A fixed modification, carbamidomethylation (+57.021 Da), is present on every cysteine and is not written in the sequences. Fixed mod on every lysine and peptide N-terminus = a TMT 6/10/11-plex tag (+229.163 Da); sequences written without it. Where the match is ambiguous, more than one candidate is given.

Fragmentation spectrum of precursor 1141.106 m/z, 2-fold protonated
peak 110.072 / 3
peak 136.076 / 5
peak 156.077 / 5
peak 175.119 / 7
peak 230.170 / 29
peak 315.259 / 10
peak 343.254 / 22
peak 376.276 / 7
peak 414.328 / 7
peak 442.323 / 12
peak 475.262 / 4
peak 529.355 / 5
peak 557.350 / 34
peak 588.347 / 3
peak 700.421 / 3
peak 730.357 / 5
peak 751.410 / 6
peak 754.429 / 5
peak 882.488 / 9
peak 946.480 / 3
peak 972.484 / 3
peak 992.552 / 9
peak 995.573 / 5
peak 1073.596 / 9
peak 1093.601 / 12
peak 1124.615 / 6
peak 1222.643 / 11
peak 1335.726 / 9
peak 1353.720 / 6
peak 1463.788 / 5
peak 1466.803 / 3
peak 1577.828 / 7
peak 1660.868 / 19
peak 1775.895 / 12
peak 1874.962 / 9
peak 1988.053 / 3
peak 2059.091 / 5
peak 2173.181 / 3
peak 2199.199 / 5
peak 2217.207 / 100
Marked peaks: {"175.119": "y1 +R", "475.262": "y4 +QAT", "588.347": "y5 +I", "751.410": "y6 +Y", "992.552": "y9 +GAI", "1093.601": "y10 +T", "1222.643": "y11 +E", "1335.726": "y12 +I", "1463.788": "y13 +Q", "1577.828": "y14 +N", "343.254": "b1 +L", "442.323": "b2 +V", "557.350": "b3 +D", "946.480": "b6 +M[+15.9949]NQ", "1660.868": "y15-CH4SO", "1775.895": "y16-CH4SO", "1874.962": "y17-CH4SO", "754.429": "b5-CH4SO", "882.488": "b6-CH4SO", "995.573": "b7-CH4SO", "1124.615": "b8-CH4SO", "1353.720": "b11-CH4SO", "1466.803": "b12-CH4SO", "1988.053": "b16-H2O", "315.259": "a1", "414.328": "a2", "529.355": "a3", "136.076": "immonium Y", "230.170": "whole tag"}
Top candidate: LVDM[+15.9949]NQIETGAIYIQATR
Estimated probability: 99%
Modifications: oxidation on M4; Monoisotopic mass: 2280.1987 Da; Matched intensity: 65%; Bonds covered: 13 of 17; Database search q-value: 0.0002; Measured neutral mass: 2280.197 Da

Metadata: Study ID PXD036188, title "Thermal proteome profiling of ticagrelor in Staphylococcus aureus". Source organism: Staphylococcus aureus. Cells or lysate treated with ticagrelor doses, heated across a temperature range; soluble protein collected, processed by modified SP3, trypsin-digested, TMT-labelled, analysed by shotgun LC-MS/MS on a Q Exactive Orbitrap. Conditions of this sample: tmt mix: ticagrelor doses and temperatures (2D thermal proteome profiling). Enzymatic digestion was performed using trypsin. The peptides were measured on Q Exactive.